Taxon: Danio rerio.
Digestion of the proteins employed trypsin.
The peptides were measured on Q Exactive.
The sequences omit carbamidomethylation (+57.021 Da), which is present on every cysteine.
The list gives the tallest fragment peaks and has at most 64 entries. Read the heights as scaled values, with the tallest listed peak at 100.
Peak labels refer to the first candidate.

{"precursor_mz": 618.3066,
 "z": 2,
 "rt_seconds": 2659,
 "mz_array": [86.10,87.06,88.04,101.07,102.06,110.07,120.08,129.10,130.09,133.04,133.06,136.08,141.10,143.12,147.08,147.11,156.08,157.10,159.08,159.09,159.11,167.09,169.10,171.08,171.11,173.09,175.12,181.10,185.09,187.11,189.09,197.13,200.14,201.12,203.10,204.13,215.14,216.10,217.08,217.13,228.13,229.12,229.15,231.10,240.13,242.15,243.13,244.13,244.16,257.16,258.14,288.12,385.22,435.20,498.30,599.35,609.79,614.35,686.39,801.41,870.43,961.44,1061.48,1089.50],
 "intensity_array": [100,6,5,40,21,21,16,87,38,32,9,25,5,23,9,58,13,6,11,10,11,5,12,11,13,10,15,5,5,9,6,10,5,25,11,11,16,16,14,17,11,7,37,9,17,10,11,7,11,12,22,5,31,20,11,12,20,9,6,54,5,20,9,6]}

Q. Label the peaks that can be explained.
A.
147.11  y1 +K
435.20  y3 +CQ
385.22  b3 +RLD
498.30  b4 +L
599.35  b5 +T
686.39  b6 +S
801.41  b7 +D
961.44  b8 +C
1089.50  b9 +Q
129.10  y1-H2O
130.09  y1-NH3
257.16  y2-H2O
258.14  y2-NH3
1061.48  y9-H2O
609.79  p-NH3^2
86.10  L/I immonium
88.04  D immonium
101.07  Q immonium
133.04  C(cam) immonium

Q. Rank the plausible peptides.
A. RLDLTSDCQK (prob. 99%)